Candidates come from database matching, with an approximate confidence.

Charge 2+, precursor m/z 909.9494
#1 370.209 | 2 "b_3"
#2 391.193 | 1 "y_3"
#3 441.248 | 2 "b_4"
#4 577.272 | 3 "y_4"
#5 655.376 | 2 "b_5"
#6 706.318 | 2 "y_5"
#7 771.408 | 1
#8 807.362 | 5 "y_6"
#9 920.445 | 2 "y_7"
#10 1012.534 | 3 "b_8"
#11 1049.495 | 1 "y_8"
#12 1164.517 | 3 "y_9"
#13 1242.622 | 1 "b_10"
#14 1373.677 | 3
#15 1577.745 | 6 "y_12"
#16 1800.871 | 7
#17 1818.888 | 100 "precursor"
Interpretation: LQQAK(+86.04)DEITEWESR (prob. 90%)
PTMs: hydroxyisobutyrylation on K5; Chemical formula: C78H123N21O29; Theoretical neutral mass: 1817.8796 Da; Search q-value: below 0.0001; Species: Mus musculus; Stretches of unproven order: L1-Q2, E12-R14

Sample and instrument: Material from Mus musculus was analysed. Sample details: material: kidney. The protein sample was treated with trypsin for digestion. The instrument in this experiment was timsTOF Pro. Multiply charged fragments may be listed at their singly charged m/z, since the data were charge-deconvoluted.